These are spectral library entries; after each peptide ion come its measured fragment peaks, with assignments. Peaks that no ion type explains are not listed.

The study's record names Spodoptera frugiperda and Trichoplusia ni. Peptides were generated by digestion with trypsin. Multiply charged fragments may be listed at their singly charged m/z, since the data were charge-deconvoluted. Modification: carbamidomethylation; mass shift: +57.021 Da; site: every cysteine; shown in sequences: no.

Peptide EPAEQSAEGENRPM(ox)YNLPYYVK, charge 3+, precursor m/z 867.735
129.102 589 y1-H2O
130.087 512 y1-NH3
136.076 886 Y immonium
147.113 999 y1
199.108 323 a2
209.092 594 b2-H2O
227.102 116 b2
240.098 295 AEG-H2O internal
246.181 641 y2
258.108 302 AEG internal
280.130 259 b3-H2O
298.138 271 b3
311.136 213 AEQ-H2O internal
329.146 283 AEQ internal
409.173 527 b4-H2O
409.245 554 y3
424.187 696 PYY internal
426.197 316 PAEQ internal
537.226 243 b5-H2O
624.261 185 b6-H2O
669.361 974 y5
1088.015 147 y18++
1378.598 127 b13-NH3
1573.780 251 y12
1695.847 423 y14-CH4SO
1759.847 678 y14
1824.893 260 y15-CH4SO
1870.885 119 y15-H2O
1888.887 462 y15
1895.932 377 y16-CH4SO
1959.931 455 y16
1982.961 751 y17-CH4SO
2028.948 155 y17-H2O
2046.959 853 y17
2111.025 190 y18-CH4SO
2158.000 505 y18-NH3
2304.067 139 y19
Confidence in the match: very strong

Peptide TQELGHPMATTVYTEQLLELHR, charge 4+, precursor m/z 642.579
110.072 350 H immonium
136.076 999 Y immonium
173.128 119 TV-CO internal
175.119 500 y1
183.113 44 TV-H2O internal
185.092 69 TT-H2O internal
199.180 300 LL-CO internal
201.105 61 PM-CO internal
201.124 188 TV internal
202.118 44 a2
203.103 97 TT internal
212.103 108 b2-H2O
213.087 101 b2-NH3
215.139 87 EL-CO internal
227.175 107 LL internal
229.100 53 PM internal
230.113 458 b2
231.097 146 TE internal
235.119 43 HP internal
237.123 80 YT-CO internal
243.134 75 EL internal
247.108 141 YT-H2O internal
265.118 104 YT internal
284.161 272 TTV-H2O internal
295.151 61 y2-NH3
300.135 55 PMA internal
302.172 73 TTV internal
312.178 213 y2
353.181 48 QEL-H2O internal
359.156 179 b3
371.193 50 QEL internal
425.262 343 y3
437.212 87 ELGH internal
554.305 478 y4
584.276 49 b11++
666.319 55 b6
667.389 725 y5
706.334 72 b13-H2O++
780.473 448 y6
891.511 206 y7-NH3
908.532 281 y7
965.453 46 b9
1037.567 204 y8
1048.483 103 b10-H2O
1138.620 234 y9
1149.534 246 b11-H2O
1167.547 48 b11
1248.599 109 b12-H2O
1266.613 99 b12
1301.683 160 y10
Confidence in the match: very strong

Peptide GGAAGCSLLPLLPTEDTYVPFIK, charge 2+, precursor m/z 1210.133
120.081 33 F immonium
129.102 66 y1-H2O
133.043 52 C(cam) immonium
136.075 52 Y immonium
147.113 52 y1
186.087 78 b3
229.129 43 a4
257.125 101 b4
260.197 194 y2
289.096 65 AGC internal
310.138 74 PTE-H2O internal
314.146 82 b5
324.227 114 LLP internal
328.150 95 PTE internal
358.212 133 PFI internal
407.265 58 y3
443.177 365 PTED internal
474.178 64 b6
479.217 98 DTYV internal
504.318 999 y4
544.225 101 PTEDT internal
603.386 140 y5
646.295 83 a8
651.366 46 PLLPTE internal
656.281 149 b8-H2O
674.291 130 b8
707.287 249 PTEDTY internal
769.367 111 b9-H2O
787.378 62 b9
867.490 126 y7
982.520 31 y8
997.505 55 b11
1111.573 103 y9
1309.667 428 y11
1422.745 93 y12
1632.887 604 y14
1745.978 37 y15
Confidence in the match: very strong

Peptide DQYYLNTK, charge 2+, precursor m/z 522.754
129.102 861 y1-H2O
130.086 353 y1-NH3
136.076 999 Y immonium
147.113 666 y1
216.098 357 a2
226.082 272 b2-H2O
227.066 437 b2-NH3
230.149 160 y2-H2O
244.092 894 b2
248.160 414 y2
344.191 122 y3-H2O
345.176 313 y3-NH3
362.203 665 y3
389.147 79 b3-H2O
391.198 113 YLN internal
457.278 63 y4-H2O
458.261 110 y4-NH3
475.287 503 y4
638.351 567 y5
801.415 393 y6
912.437 83 y7-NH3
Confidence in the match: very strong

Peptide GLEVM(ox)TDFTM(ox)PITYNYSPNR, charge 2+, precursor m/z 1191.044
120.081 24 F immonium
143.118 174 a2
171.113 277 b2
175.119 91 y1
201.123 80 EV-CO internal
215.139 18 IT internal
229.118 66 EV internal
231.080 43 M(ox)T-H2O internal
243.134 18 LE internal
247.111 65 VM(ox) internal
249.090 92 M(ox)T internal
289.162 52 y2
300.156 260 b3
342.202 25 LEV internal
346.104 20 M(ox)TD-H2O internal
358.142 91 EVM(ox)-H2O internal
364.115 55 M(ox)TD internal
369.186 72 y3-NH3
371.229 26 a4
376.154 34 EVM(ox) internal
386.215 261 y3
399.226 71 b4
441.178 17 YNY internal
456.222 26 y4-NH3
463.186 47 VM(ox)TD internal
473.247 231 y4
482.258 39 b5-CH4SO
511.182 19 M(ox)TDF internal
518.265 24 a5
546.261 34 b5
629.297 33 b6-H2O
636.309 110 y5
647.303 21 b6
733.329 29 y6-NH3
750.353 252 y6
891.393 37 b8-H2O
913.416 195 y7
992.439 17 b9-H2O
1014.463 353 y8
1207.579 56 y10-NH3
1224.601 999 y10
1307.639 189 y11-CH4SO
1371.639 86 y11
1408.683 235 y12-CH4SO
1472.690 38 y12
1555.759 160 y13-CH4SO
1619.755 22 y13
1670.784 124 y14-CH4SO
1734.791 19 y14
1771.831 148 y15-CH4SO
1835.835 45 y15
Confidence in the match: very strong

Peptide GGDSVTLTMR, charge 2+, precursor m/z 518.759
115.051 217 b2
158.092 160 y1-NH3
175.119 478 y1
212.067 71 b3-H2O
230.077 166 b3
289.136 69 y2-NH3
299.099 203 b4-H2O
306.159 71 y2
317.109 121 b4
390.179 70 y3-NH3
407.206 153 y3
621.339 999 y5
720.410 281 y6
807.439 152 y7
Confidence in the match: very strong